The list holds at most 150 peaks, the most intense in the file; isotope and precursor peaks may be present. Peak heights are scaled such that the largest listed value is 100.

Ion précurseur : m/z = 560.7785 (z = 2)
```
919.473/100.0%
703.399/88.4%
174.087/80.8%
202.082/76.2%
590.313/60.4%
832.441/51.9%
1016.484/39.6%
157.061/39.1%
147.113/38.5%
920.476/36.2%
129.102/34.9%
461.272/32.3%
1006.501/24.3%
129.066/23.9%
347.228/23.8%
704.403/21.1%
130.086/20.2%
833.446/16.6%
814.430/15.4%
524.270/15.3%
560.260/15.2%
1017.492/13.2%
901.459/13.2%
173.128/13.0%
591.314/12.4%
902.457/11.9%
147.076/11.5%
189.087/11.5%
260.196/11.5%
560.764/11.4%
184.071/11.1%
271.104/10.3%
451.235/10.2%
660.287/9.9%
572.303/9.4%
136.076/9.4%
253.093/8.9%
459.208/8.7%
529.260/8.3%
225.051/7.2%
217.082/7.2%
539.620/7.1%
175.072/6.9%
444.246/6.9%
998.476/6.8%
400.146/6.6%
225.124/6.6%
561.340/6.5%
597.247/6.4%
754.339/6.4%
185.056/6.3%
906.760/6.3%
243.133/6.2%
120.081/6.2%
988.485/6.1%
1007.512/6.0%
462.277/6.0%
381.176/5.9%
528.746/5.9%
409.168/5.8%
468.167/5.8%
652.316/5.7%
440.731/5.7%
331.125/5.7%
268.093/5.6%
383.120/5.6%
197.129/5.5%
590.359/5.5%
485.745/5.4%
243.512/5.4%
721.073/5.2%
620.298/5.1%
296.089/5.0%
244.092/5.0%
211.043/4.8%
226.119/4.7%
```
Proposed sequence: NSSELENSLK
P(correct): 99%
Modified residues: none; Theoretical neutral mass: 1119.5408 Da; Precursor mass error: +1.5 ppm; Share of listed intensity explained: 76%; Bond coverage: 9 of 9; From protein: TATA element modulatory factor (LOC113498367, A0A7E5W0R4); Protein positions: 659-668; Observed mass: 1119.542 Da; Order not shown by the fragments: none
Assigned peaks:
mz,ion
919.473,y8
703.399,y6
174.087,a2
202.082,b2
590.313,y5
832.441,y7
157.061,SS-H2O internal
147.113,y1
920.476,y8 isotope
129.102,y1-H2O
461.272,y4
1006.501,y9
347.228,y3
704.403,y6 isotope
130.086,y1-NH3
833.446,y7 isotope
814.430,y7-H2O
901.459,y8-H2O
591.314,y5 isotope
902.457,y8-H2O isotope
147.076,SS-CO internal
189.087,SE-CO internal
260.196,y2
184.071,b2-H2O
271.104,b3-H2O
451.235,y8-H2O++
660.287,b6
572.303,y5-H2O
459.208,SELE internal
217.082,SE internal
175.072,SS internal
444.246,y4-NH3
400.146,b4-H2O
225.124,EL-H2O internal
185.056,b2-NH3
243.133,EL internal
988.485,y9-H2O
1007.512,y9 isotope
462.277,y4 isotope
331.125,ENS internal
244.092,EN internal

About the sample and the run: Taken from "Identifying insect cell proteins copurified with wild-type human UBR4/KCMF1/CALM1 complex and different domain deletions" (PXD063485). Taxon: Trichoplusia ni. Sample conditions: strain: High Five cells; material: purified recombinant human UBR4/KCMF1/CALM1 complex with copurified insect proteins; extract: HisTrap affinity and size-exclusion purification. Cleavage enzyme: trypsin. Fragmentation: HCD; instrument: Orbitrap Exploris 480.